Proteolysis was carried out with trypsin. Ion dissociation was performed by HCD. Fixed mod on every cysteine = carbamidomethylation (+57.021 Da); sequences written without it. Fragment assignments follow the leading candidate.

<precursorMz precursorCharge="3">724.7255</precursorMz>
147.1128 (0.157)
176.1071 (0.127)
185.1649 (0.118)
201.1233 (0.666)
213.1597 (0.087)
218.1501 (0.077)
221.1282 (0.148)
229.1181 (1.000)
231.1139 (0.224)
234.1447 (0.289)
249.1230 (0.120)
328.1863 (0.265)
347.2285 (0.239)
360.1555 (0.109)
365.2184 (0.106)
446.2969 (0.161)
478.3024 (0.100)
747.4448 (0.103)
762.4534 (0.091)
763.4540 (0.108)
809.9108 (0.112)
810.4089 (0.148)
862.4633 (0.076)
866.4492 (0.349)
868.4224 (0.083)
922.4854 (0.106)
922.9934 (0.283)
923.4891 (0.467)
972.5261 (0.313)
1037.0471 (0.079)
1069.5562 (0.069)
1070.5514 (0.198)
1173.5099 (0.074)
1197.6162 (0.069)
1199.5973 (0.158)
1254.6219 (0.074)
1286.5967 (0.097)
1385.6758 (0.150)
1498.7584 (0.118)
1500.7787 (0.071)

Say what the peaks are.
147.1128	y1
234.1447	y2
347.2285	y3
446.2969	y4
747.4448	y7
862.4633	y8
809.9108	y14^2
866.4492	y15^2
922.9934	y16^2
972.5261	y17^2
1037.0471	y18^2
229.1181	b2
328.1863	b3
365.2184	y7-H2O^2
201.1233	a2
185.1649	int VL-CO
213.1597	int VL
810.4089	y14^2 iso1
923.4891	y16^2 iso1

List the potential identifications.
VEVLIDRIENEN(+0.98)GMIVLSK (prob. 95%)